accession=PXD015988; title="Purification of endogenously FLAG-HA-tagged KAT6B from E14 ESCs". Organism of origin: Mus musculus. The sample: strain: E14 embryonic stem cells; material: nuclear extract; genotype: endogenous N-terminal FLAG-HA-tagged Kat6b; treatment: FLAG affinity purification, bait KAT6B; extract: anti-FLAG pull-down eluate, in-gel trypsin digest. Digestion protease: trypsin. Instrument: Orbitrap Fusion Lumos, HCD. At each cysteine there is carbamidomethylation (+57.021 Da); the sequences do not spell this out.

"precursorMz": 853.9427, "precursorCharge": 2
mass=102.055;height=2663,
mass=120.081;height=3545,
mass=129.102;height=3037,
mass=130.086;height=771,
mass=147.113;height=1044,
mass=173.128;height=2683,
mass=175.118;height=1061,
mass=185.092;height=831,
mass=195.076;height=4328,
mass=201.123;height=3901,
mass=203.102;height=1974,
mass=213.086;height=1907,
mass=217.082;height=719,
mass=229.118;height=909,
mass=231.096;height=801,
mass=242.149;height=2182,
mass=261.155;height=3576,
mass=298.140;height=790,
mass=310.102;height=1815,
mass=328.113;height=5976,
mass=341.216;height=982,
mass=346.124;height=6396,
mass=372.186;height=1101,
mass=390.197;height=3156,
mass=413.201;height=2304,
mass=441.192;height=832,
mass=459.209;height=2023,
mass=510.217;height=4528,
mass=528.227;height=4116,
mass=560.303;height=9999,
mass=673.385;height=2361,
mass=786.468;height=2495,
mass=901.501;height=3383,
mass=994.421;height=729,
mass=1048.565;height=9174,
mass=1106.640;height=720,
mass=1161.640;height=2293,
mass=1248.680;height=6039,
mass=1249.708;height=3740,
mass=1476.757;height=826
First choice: ETDLSIFDLIGLENK
P(correct): 99%
Other contenders: -
Modified residues: none
Chemical formula: C76H123N17O27
Calculated monoisotopic mass: 1705.8774 Da
Error: -3.9 ppm
Share of listed intensity explained: 78%
Protein's organism: Mus musculus
Precursor neutral mass: 1705.871 Da
Stretches of unproven order: E1-T2, G11-L12
Explained peaks: 102.055 a1, 120.081 imm. F, 129.102 y1-H2O, 130.086 y1-NH3, 147.113 y1, 173.128 int. LS-CO, 201.123 int. LS, 203.102 a2, 213.086 b2-H2O, 217.082 int. TD, 229.118 int. DL, 231.096 b2, 261.155 y2, 328.113 b3-H2O, 346.124 b3, 372.186 y3-H2O, 390.197 y3, 441.192 b4-H2O, 459.209 b4, 528.227 b5-H2O, 560.303 y5, 673.385 y6, 786.468 y7, 901.501 y8, 1048.565 y9, 1161.640 y10, 1248.680 y11